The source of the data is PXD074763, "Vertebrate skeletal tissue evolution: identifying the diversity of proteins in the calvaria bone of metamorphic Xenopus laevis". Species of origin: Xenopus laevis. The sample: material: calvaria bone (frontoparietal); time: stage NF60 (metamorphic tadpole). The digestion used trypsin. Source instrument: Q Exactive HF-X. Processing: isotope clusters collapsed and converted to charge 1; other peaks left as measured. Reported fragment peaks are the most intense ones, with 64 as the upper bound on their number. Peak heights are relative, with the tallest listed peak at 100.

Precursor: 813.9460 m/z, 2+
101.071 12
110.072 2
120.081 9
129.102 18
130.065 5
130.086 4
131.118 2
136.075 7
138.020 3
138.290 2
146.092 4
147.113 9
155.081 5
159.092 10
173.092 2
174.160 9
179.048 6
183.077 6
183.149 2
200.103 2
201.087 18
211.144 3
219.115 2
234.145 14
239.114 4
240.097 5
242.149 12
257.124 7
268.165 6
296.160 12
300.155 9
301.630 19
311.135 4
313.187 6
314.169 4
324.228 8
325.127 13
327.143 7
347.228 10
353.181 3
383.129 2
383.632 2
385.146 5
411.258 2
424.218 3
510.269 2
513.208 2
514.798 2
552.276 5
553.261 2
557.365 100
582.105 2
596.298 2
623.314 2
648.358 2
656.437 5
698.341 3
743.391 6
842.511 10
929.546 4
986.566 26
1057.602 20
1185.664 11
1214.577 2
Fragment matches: 147.113 -> y1, 234.145 -> y2, 347.228 -> y3, 557.365 -> y5, 656.437 -> y6, 842.511 -> y7, 929.546 -> y8, 986.566 -> y9, 1057.602 -> y10, 1185.664 -> y11, 201.087 -> b2, 314.169 -> b3, 698.341 -> b7, 129.102 -> y1-H2O, 130.086 -> y1-NH3, 648.358 -> y12-H2O++, 183.077 -> b2-H2O, 296.160 -> b3-H2O, 424.218 -> b4-H2O, 552.276 -> b5-H2O, 553.261 -> b5-NH3, 623.314 -> b6-H2O, 173.092 -> a2, 183.149 -> PL-CO internal, 200.103 -> QA internal, 211.144 -> PL internal, 242.149 -> LQ internal, 257.124 -> QQ internal, 313.187 -> ALQ internal, 324.228 -> PLL internal, 411.258 -> PLLS internal, 101.071 -> Imm-Q, 159.092 -> Imm-W
Peptide call: EALQQAGSWVPLLSK
Confidence: very strong
Elemental formula: C74H119N19O22
Calculated monoisotopic mass: 1625.8777 Da
Matched intensity: 70%
Bonds covered: 12 of 14